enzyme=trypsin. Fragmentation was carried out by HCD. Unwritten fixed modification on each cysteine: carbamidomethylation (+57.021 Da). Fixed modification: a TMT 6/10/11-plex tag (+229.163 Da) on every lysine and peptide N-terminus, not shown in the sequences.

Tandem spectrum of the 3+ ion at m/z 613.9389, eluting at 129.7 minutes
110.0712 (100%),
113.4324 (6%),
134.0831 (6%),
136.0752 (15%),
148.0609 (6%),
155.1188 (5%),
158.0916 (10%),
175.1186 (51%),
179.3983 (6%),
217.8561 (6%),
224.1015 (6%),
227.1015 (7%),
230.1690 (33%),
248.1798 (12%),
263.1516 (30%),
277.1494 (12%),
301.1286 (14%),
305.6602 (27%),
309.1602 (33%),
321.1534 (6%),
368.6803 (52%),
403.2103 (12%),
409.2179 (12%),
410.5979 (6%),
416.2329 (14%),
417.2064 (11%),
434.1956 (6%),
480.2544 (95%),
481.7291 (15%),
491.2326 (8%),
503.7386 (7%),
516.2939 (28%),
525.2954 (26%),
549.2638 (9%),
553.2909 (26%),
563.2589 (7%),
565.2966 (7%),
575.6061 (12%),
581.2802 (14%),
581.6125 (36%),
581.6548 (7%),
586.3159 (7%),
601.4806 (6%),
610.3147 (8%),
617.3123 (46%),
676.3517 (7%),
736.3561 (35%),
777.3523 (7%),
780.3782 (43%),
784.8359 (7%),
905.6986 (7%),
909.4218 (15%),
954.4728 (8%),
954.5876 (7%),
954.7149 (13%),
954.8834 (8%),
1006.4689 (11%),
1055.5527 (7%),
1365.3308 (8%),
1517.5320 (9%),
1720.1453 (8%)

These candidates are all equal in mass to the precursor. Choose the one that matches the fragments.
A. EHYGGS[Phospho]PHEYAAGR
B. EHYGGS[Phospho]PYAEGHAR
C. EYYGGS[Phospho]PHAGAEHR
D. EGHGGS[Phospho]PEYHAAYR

D fits best.

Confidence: firm
What each peak is: y1 175.1186; y3 409.2179; y4 480.2544; y5 617.3123; y5++ 309.1602; y6 780.3782; y7 909.4218; y8 1006.4689; y8++ 503.7386; b2 416.2329; b3 553.2909; b3++ 277.1494; b4 610.3147; b4++ 305.6602; y1-NH3 158.0916; y2-NH3 321.1534; b6-H3PO4 736.3561; b6-H3PO4++ 368.6803; b7-H3PO4++ 417.2064; b8-H3PO4++ 481.7291; b9-H3PO4++ 563.2589; a3 525.2954; p-H3PO4+++ 581.2802; PE internal 227.1015; YH internal 301.1286; immonium H 110.0712; immonium Y 136.0752; intact tag 230.1690